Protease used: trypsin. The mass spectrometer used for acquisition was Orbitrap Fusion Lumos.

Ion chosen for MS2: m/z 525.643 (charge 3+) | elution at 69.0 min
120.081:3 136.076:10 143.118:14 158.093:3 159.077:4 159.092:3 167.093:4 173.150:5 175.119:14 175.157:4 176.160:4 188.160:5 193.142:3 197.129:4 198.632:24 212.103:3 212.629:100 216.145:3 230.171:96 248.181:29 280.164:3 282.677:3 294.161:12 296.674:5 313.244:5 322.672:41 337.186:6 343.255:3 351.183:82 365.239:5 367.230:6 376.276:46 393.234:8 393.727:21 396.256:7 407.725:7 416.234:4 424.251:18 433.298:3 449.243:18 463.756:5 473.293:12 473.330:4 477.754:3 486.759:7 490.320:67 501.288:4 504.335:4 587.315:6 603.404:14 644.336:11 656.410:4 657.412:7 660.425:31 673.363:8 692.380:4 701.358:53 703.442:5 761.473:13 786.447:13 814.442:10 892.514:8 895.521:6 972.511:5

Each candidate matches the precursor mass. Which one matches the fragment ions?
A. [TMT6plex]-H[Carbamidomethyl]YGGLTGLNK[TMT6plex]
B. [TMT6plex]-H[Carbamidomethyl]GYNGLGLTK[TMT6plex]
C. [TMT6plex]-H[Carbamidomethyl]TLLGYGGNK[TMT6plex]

Option: A; peptide: [TMT6plex]-H[Carbamidomethyl]YGGLTGLNK[TMT6plex]. b and y ions matched to peaks: 17 for A, 5 for B and 4 for C.

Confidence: probable, 90%
Peaks accounted for: 212.629 = b1++, 230.171 = tag ion, 351.183 = b4++, 490.320 = y2+, 701.358 = b4+, 376.276 = y1+, 322.672 = b3++, 660.425 = y4+, 449.243 = b6-H2O++, 424.251 = b1+, 603.404 = y3+, 761.473 = y5+, 786.447 = a5+, 473.293 = y2-NH3+, 294.161 = b2++, 644.336 = b3+, 136.076 = imm. Y, 814.442 = b5+, 673.363 = a4+, 407.725 = b5++, 396.256 = a1+, 486.759 = b7++, 587.315 = b2+, 972.511 = b7+, 159.077 = internal TG, 477.754 = b7-H2O++